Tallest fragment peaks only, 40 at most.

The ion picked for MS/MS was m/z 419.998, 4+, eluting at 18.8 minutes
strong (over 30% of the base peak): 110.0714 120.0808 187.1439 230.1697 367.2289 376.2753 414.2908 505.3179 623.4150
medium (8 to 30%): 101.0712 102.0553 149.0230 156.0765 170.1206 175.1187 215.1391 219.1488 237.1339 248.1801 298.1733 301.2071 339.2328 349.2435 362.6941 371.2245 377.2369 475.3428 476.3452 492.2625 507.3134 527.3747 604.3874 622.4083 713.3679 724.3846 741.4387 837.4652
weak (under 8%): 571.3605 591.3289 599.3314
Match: [TMT6plex]-HLDEIVHVEK[TMT6plex]
Confidence: 99%
Formula: C70[13C]8H127N17[15N]2O21; Intensity explained: 50%; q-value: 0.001; Protein: AMP deaminase (AMPD2, A0A8V1ADW8); Position in protein: 502-511; Precursor neutral mass: 1675.963 Da
Peaks accounted for: {"376.2753": "y1 +K[TMT6plex]", "505.3179": "y2 +E", "604.3874": "y3 +V", "741.4387": "y4 +H", "371.2245": "y4++", "599.3314": "y8++", "367.2289": "b1 +[TMT6plex]-H", "298.1733": "b3++ +LD", "724.3846": "b4 +E", "362.6941": "b4++", "837.4652": "b5 +I", "339.2328": "a1", "237.1339": "internal VH", "102.0553": "imm. E", "110.0714": "imm. H", "230.1697": "cleaved tag"}

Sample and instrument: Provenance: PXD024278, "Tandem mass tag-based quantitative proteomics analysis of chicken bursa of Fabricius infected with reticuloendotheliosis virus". The sample was taken from Gallus gallus. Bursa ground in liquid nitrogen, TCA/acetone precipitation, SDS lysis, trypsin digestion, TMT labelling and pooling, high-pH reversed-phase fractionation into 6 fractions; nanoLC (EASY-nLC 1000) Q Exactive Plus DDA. Sample conditions: strain: specific-pathogen-free chicken; material: bursa of Fabricius; fraction: 8. Digestion protease: trypsin. Instrument: Q Exactive Plus; fragmentation: HCD.